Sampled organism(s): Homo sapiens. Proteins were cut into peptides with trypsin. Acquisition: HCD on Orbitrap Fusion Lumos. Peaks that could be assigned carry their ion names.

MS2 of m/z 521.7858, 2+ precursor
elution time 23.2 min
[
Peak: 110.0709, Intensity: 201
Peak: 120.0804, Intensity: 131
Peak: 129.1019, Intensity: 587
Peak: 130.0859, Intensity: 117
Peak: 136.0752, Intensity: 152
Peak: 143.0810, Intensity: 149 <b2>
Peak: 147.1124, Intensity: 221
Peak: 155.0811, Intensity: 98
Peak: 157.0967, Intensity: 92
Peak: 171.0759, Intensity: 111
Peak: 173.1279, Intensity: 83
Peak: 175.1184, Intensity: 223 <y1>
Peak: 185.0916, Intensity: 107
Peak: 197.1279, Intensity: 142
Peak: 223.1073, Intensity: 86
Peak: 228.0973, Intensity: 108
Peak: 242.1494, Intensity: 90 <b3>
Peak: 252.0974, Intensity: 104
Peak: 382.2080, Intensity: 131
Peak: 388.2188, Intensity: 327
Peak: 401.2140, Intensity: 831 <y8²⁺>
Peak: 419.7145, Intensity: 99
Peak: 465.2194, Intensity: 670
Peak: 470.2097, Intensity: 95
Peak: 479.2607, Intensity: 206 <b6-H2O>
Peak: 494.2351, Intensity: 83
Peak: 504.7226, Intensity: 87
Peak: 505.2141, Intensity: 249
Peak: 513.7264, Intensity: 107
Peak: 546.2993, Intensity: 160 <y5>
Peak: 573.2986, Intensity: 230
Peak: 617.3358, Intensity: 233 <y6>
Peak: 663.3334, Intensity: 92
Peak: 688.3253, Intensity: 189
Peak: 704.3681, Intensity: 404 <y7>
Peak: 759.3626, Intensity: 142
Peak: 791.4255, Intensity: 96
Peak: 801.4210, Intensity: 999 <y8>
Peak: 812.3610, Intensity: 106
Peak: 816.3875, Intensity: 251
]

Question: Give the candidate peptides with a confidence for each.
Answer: {"AAVPSAGSVQR": "confident"}